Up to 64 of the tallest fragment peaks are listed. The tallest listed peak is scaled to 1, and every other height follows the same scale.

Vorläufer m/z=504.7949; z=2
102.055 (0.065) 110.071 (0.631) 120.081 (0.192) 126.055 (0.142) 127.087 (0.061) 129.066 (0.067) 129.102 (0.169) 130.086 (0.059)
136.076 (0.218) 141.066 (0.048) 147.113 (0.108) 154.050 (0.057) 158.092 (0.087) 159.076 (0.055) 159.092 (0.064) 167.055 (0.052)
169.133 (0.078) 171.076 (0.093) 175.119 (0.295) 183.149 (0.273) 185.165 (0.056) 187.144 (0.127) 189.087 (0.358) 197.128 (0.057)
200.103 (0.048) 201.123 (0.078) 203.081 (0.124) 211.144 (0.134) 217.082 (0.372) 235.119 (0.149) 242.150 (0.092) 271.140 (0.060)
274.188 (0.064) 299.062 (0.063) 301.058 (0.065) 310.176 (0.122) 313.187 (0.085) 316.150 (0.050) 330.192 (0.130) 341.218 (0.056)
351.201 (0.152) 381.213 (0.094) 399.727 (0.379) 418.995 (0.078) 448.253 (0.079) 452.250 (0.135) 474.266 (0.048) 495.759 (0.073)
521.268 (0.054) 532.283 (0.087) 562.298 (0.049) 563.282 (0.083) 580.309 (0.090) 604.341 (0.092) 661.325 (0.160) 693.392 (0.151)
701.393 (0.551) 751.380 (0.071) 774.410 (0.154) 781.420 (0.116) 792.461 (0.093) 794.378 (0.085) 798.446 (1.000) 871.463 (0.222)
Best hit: LPPPVATSAR
Match probability: 0.99
Also possible: none found
Theoretical neutral mass: 1007.5764 Da; Precursor mass error: -1.1 ppm; Backbone bonds with an ion: 5 of 9; Protein's organism: Scylla paramamosain
Labelled peaks: 175.119 -> y1, 604.341 -> y6, 701.393 -> y7, 351.201 -> y7++, 798.446 -> y8, 399.727 -> y8++, 448.253 -> y9++, 211.144 -> b2, 158.092 -> y1-NH3, 781.420 -> y8-NH3, 183.149 -> a2

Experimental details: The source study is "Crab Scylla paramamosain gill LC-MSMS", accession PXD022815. The material is from Scylla paramamosain. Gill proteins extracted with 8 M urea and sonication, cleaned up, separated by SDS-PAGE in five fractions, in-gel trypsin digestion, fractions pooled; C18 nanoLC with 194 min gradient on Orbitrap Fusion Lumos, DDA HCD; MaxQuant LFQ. The peptides result from digestion with trypsin. Run on Orbitrap Fusion Lumos, fragmented with HCD.